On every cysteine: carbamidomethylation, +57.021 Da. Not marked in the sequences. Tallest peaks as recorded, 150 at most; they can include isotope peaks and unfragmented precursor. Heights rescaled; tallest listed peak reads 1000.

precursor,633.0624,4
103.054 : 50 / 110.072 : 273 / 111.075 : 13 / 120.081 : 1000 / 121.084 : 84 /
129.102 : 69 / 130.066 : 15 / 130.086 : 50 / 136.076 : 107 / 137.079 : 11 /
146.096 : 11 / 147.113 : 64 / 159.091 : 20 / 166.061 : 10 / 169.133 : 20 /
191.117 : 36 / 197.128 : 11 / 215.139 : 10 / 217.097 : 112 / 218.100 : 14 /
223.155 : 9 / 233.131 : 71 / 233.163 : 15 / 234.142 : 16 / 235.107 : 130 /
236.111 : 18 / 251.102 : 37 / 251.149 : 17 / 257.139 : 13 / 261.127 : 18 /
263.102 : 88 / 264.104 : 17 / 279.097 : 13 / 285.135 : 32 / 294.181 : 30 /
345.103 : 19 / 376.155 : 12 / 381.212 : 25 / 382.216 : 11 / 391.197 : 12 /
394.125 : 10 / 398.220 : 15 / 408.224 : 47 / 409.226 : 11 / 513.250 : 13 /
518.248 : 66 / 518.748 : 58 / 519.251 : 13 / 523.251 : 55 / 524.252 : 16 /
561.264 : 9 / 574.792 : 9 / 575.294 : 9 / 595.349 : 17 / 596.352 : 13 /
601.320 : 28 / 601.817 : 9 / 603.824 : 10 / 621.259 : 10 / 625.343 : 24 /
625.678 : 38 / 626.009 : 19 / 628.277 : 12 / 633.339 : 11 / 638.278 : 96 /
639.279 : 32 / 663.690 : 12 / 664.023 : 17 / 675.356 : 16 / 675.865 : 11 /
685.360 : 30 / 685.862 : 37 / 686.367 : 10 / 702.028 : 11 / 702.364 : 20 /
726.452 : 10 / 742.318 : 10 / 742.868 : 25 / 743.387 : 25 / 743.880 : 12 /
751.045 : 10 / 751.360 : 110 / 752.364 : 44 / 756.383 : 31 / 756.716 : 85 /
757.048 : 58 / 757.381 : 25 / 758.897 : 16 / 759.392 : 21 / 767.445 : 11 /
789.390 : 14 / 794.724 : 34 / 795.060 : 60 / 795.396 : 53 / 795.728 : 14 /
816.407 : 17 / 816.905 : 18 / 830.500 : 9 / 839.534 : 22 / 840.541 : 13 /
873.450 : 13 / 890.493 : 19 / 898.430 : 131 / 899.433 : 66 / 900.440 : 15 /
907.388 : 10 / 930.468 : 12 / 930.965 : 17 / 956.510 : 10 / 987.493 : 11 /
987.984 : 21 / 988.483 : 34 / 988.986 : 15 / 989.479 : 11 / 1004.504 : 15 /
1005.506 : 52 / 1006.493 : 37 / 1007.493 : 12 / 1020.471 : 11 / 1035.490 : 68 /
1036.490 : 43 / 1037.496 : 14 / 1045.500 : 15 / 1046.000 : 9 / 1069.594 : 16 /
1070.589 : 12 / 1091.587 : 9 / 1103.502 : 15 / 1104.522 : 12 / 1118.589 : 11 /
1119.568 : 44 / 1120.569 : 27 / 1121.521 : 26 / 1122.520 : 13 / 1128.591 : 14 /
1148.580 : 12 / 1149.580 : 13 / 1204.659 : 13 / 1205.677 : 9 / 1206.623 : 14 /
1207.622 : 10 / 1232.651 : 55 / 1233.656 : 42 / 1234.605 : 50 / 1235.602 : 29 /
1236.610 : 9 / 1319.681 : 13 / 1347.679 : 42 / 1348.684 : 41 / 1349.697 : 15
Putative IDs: {"FDYDDERLLTIIHFIN(deam)DNFK": "99%"}
Mods: deamidation on N16
Elemental formula: C117H169N27O36
Precursor mass error: -0.7 ppm
Bond coverage: 14 of 19
Protein: Cytochrome P450 2F2 (Cyp2f2, P33267)
Organism: Mus musculus
Observed mass: 2528.220 Da
Peak identities:
- 147.113: y1
- 294.181: y2
- 408.224: y3
- 523.251: y4
- 638.278: y5
- 751.360: y6
- 898.430: y7
- 1035.490: y8
- 518.248: y8(2+)
- 1148.580: y9
- 574.792: y9(2+)
- 625.343: y15(3+)
- 663.690: y16(3+)
- 702.028: y17(3+)
- 756.383: y18(3+)
- 794.724: y19(3+)
- 263.102: b2
- 816.407: b13(2+)
- 129.102: y1-H2O
- 130.086: y1-NH3
- 391.197: y3-NH3
- 235.107: a2
- 197.128: LT-H2O internal
- 215.139: LT internal
- 223.155: IH-CO internal
- 251.102: DY-CO internal
- 251.149: IH internal
- 257.139: HF-CO internal
- 279.097: DY internal
- 285.135: HF internal
- 345.103: N(deam)DN internal
- 394.125: DYD internal
- 398.220: IHF internal
- 110.072: immonium H
- 120.081: immonium F
- 136.076: immonium Y
- 111.075: immonium H isotope
- 121.084: immonium F isotope
- 137.079: immonium Y isotope
- 236.111: a2 isotope
- 264.104: b2 isotope
- 409.226: y3 isotope
- 518.748: y8(2+) isotope
- 519.251: y8(2+) 2nd isotope
- 524.252: y4 isotope
- 575.294: y9(2+) isotope
- 625.678: y15(3+) isotope
- 626.009: y15(3+) 2nd isotope
- 639.279: y5 isotope
- 664.023: y16(3+) isotope
- 702.364: y17(3+) isotope
- 752.364: y6 isotope
- 795.060: y19(3+) isotope
- 795.396: y19(3+) 2nd isotope
- 795.728: y19(3+) 3rd isotope
- 816.905: b13(2+) isotope
- 899.433: y7 isotope
- 900.440: y7 2nd isotope
- 1036.490: y8 isotope
- 1037.496: y8 2nd isotope
- 1149.580: y9 isotope

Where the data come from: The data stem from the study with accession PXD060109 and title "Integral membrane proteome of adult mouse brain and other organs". This sample is of Mus musculus origin. Conditions of this sample: genotype: wild type; material: lung; extract: integral membrane fraction (carbonate-extracted); time: adult. Peptides were generated by digestion with trypsin.